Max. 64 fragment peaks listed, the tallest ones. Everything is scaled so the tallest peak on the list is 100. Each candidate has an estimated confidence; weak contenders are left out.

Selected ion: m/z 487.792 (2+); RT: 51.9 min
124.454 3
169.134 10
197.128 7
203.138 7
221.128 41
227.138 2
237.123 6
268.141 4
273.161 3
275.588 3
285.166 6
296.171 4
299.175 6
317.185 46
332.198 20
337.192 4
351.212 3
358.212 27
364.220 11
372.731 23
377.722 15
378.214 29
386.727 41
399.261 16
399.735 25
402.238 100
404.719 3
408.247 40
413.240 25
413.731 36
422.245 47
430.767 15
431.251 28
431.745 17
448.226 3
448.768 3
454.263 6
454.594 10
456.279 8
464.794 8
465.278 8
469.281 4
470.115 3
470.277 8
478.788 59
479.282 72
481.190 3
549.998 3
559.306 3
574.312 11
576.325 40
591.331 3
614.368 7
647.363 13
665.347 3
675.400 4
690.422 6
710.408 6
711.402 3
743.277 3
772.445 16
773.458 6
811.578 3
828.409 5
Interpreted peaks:
p-NH3²⁺: 479.28
p-H2O²⁺: 478.79
b7²⁺: 422.25
b6²⁺: 386.73
b4: 576.33
b7-NH3²⁺: 413.73
b6-NH3²⁺: 378.21
b7-H2O²⁺: 413.24
y4: 399.26
b6: 772.45
b6-H2O²⁺: 377.72
internal PV-CO: 169.13
y2: 203.14
internal PV: 197.13
b2: 285.17
y6: 690.42
b5²⁺: 337.19
b2-NH3: 268.14
b3: 448.23
Possible identities:
- QRYKPVAL, confident, 99%
PTMs: none
Calculated monoisotopic mass: 973.5709 Da
Explained intensity: 44%
Protein match: Zinc phosphodiesterase ELAC protein 1 (ELAC1, Q9H777)
Species: Homo sapiens
Measured neutral mass: 973.569 Da
Order not fixed by the main ion series: Q1-R2

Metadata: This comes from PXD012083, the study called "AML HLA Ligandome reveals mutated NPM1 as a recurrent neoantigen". The biological source of the sample is Homo sapiens. Experimental condition: material: peripheral blood mononuclear cells; clinical group: acute myeloid leukemia; extract: HLA-bound peptides (immunoprecipitation). The peptides were analyzed without enzymatic digestion. Dissociation method: CID.